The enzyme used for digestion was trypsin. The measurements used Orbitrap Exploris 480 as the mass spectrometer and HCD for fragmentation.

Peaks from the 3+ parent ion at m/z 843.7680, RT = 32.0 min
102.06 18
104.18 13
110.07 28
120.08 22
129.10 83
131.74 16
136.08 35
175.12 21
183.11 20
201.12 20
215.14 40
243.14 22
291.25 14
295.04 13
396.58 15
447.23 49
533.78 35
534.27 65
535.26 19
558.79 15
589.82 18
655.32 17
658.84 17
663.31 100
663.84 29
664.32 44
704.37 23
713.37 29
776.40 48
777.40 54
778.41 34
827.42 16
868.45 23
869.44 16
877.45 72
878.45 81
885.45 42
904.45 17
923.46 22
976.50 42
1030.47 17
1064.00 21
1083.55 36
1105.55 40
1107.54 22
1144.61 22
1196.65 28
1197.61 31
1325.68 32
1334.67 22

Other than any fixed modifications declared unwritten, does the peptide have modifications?
Nope.

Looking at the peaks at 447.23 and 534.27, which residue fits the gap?
The difference is 87.04, which corresponds to serine (S), residue mass 87.03.

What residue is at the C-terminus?
Arginine [R].

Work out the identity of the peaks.
* 175.12 = y1+ +R
* 447.23 = y5+
* 534.27 = y6+ +S
* 663.31 = y7+ +E
* 776.40 = y8+ +L
* 877.45 = y9+ +T
* 976.50 = y10+ +V
* 1105.55 = y11+ +E
* 243.14 = b2+ +EI
* 885.45 = b8+
* 1083.55 = b10+ +PT
* 1196.65 = b11+ +I
* 1325.68 = b12+ +E
* 777.40 = b14++ +VE
* 589.82 = b11-H2O++
* 704.37 = b13-NH3++
* 868.45 = b16-H2O++
* 102.06 = a1+
* 215.14 = a2+
* 183.11 = int(VT-H2O)
* 201.12 = int(VT)

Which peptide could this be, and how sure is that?
EILDSRGNPTIEVEVTLESGASGR (99%)

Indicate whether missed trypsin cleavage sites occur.
The count is 1, after R6.

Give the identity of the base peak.
m/z: 663.31 | Ion: y7+ | Description: the last 7 residues (ESGASGR), charge 1+